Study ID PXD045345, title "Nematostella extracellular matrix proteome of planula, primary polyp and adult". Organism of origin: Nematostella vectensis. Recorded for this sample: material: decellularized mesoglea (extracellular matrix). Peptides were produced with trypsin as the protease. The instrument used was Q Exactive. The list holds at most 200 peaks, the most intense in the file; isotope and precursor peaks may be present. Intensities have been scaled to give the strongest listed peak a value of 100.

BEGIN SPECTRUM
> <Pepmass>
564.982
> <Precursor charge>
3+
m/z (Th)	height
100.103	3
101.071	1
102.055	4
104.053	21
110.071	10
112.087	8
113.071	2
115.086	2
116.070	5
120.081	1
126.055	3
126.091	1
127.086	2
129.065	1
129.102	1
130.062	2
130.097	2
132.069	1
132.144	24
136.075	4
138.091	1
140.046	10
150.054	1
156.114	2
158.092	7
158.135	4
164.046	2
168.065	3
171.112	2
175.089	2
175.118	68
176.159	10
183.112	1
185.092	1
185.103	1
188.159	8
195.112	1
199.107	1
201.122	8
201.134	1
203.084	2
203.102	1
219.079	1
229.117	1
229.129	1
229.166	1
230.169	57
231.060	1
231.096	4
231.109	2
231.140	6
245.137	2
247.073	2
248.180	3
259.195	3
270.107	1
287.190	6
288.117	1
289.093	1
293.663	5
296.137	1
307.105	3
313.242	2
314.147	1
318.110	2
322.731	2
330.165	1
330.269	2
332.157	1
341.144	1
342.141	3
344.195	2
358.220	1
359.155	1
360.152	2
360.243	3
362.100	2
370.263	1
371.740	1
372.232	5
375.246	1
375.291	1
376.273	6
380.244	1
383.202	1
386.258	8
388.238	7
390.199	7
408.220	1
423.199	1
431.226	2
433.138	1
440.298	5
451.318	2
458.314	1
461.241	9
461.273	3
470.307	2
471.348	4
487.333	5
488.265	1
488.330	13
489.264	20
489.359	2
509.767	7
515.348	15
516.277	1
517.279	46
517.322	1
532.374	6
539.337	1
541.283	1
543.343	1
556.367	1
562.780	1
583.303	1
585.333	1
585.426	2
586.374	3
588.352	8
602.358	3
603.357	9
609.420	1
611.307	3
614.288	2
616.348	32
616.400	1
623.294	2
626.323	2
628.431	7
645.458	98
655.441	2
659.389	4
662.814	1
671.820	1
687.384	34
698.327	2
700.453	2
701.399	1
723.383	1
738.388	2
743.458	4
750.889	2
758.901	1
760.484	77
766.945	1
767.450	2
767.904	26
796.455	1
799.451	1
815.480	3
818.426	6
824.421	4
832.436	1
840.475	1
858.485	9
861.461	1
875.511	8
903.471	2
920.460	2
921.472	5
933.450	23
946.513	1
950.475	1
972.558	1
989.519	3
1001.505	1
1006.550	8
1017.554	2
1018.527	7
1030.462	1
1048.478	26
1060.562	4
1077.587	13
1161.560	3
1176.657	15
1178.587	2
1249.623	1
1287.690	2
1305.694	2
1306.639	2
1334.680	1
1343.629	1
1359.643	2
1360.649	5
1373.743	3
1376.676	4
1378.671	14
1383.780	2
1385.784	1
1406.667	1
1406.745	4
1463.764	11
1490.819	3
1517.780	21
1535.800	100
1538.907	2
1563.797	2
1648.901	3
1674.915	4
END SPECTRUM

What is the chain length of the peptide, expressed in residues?
It has 11 residues.

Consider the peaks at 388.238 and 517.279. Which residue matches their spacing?
The gap equals 129.041 and corresponds to glutamate (E), which has a residue mass of 129.043.

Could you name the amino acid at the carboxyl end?
Arginine, i.e. R.

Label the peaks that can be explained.
102.055 (E immonium), 104.053 (M immonium), 112.087 (R-NH3 immonium), 158.092 (y1-NH3), 171.112 (internal-VA), 175.089 (internal-AM-CO), 175.118 (y1), 201.122 (internal-EV-CO), 203.084 (internal-AM), 203.102 (internal-TE-CO), 219.079 (internal-MD-CO), 229.117 (internal-EV), 230.169 (tag ion), 231.060 (internal-DD), 231.096 (internal-TE), 247.073 (internal-MD), 259.195 (a1), 287.190 (b1), 318.110 (internal-AMD), 330.165 (internal-TEV), 360.243 (a2), 362.100 (internal-MDD), 371.740 (y4-H2O++), 372.232 (y4-NH3++), 388.238 (b2), 433.138 (internal-AMDD), 471.348 (internal-IK(+229.16)), 515.348 (y2-NH3), 517.279 (b3), 532.374 (y2), 586.374 (internal-DIK(+229.16)), 588.352 (a4), 616.348 (b4), 628.431 (y3-NH3), 645.458 (y3), 659.389 (a5), 687.384 (b5), 701.399 (internal-DDIK(+229.16)), 743.458 (y4-NH3), 760.484 (y4), 818.426 (b6), 858.485 (y5-NH3), 875.511 (y5), 933.450 (b7), 989.519 (y6-NH3), 1006.550 (y6), 1030.462 (b8-H2O), 1048.478 (b8), 1060.562 (y7-NH3), 1077.587 (y7), 1161.560 (b9), 1176.657 (y8), 1287.690 (y9-H2O), 1305.694 (y9), 1406.745 (y10)

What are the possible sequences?
(+229.16)-GTEVAMDDIK(+229.16)R
How sure: 0.99